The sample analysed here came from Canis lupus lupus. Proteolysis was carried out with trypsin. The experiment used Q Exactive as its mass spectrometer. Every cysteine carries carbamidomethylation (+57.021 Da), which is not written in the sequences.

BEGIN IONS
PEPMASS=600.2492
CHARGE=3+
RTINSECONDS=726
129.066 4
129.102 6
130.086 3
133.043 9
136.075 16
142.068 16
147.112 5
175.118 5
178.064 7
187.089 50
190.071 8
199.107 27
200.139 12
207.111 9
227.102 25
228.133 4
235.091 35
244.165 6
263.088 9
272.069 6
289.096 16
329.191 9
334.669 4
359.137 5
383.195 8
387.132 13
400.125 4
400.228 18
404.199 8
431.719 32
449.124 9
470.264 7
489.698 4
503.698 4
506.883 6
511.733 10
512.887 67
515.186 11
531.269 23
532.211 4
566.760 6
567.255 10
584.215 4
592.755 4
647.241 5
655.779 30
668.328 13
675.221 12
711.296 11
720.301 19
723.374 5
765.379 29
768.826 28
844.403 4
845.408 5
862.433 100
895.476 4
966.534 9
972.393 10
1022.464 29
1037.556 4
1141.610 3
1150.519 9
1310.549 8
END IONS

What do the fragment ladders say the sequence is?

Charge 3+ and m/z 600.2492 put the neutral mass of the precursor at 1797.726 Da.

The y ladder begins at 19.018 (water plus a proton) and is read from the C-terminus:
y1 175.118: +156.100 = R
y3 329.191: +154.073 = a gap, perhaps G + P
y4 400.228: +71.037 = A
y5 531.269: +131.041 = M
y6 668.328: +137.059 = H
y7 765.379: +97.051 = P
y8 862.433: +97.054 = P
y9 1022.464: +160.031 = C(+57.02)
y10 1150.519: +128.055 = Q
y11 1310.549: +160.030 = C(+57.02)
Subtracting the last y ion from MH+: 488.18 = residues left unassigned

Together the steps give [488.18]CQCPPHMA[154.073]R, with each open stretch written as its mass.

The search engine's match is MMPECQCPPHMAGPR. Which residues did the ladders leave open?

488.18: MMPE, 488.176 by calculation
154.073: GP, 154.074 by calculation
Peptide mass: 1797.724 Da (calculated).

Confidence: 0.99
Ions assigned:
175.118 → y(1)
329.191 → y(3)
400.228 → y(4)
531.269 → y(5)
668.328 → y(6)
334.669 → y(6) 2+
765.379 → y(7)
383.195 → y(7) 2+
862.433 → y(8)
431.719 → y(8) 2+
1022.464 → y(9)
511.733 → y(9) 2+
1150.519 → y(10)
1310.549 → y(11)
655.779 → y(11) 2+
720.301 → y(12) 2+
768.826 → y(13) 2+
512.887 → y(13) 3+
263.088 → b(2)
845.408 → y(8)-NH3
567.255 → y(10)-NH3 2+
711.296 → y(12)-H2O 2+
235.091 → a(2)
129.066 → int. AG
199.107 → int. PE-CO
227.102 → int. PE
289.096 → int. CQ
387.132 → int. PEC
449.124 → int. CQC
675.221 → int. PECQC
133.043 → imm C(cam)